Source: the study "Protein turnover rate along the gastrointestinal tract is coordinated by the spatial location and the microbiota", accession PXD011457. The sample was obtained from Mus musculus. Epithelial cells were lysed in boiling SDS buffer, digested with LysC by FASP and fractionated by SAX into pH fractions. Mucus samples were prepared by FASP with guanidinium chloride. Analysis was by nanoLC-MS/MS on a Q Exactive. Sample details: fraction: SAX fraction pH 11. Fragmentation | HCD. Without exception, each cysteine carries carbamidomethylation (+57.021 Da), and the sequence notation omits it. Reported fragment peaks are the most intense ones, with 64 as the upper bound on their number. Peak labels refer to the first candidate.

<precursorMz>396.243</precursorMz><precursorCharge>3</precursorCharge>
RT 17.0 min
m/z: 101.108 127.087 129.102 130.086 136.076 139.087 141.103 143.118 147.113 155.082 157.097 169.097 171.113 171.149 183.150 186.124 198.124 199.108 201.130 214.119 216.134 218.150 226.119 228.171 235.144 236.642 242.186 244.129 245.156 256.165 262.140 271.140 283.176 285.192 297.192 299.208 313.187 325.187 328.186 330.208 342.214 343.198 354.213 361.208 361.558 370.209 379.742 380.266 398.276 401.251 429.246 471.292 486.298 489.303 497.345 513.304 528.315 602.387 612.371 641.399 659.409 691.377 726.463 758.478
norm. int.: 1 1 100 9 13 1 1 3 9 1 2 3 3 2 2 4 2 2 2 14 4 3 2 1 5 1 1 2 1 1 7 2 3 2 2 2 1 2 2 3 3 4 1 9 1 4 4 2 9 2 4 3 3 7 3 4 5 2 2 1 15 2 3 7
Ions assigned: 147.113 -> y1 +K | 262.140 -> y2 +D | 361.208 -> y3 +V | 489.303 -> y4 +K | 245.156 -> y4++ | 602.387 -> y5 +I | 659.409 -> y6 +G | 330.208 -> y6++ | 758.478 -> y7 +V | 379.742 -> y7++ | 486.298 -> y10++ +GGV | 216.134 -> b2 +SK | 429.246 -> b5 +GGV | 528.315 -> b6 +V | 129.102 -> y1-H2O | 130.086 -> y1-NH3 | 244.129 -> y2-H2O | 343.198 -> y3-H2O | 471.292 -> y4-H2O | 236.642 -> y4-NH3++ | 641.399 -> y6-H2O | 198.124 -> b2-H2O | 199.108 -> b2-NH3 | 401.251 -> a5 | 214.119 -> int(GGV) | 256.165 -> int(GVV) | 299.208 -> int(GIK) | 313.187 -> int(GGVV) | 342.214 -> int(KGGV) | 398.276 -> int(VGIK) | 101.108 -> imm K
Rank 1: SKGGVVGIKVDK - 99%
Mods: none; Molecular formula: C52H95N15O16; Calculated monoisotopic mass: 1185.7081 Da; Matched intensity: 74%; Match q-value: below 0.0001; Precursor neutral mass: 1185.707 Da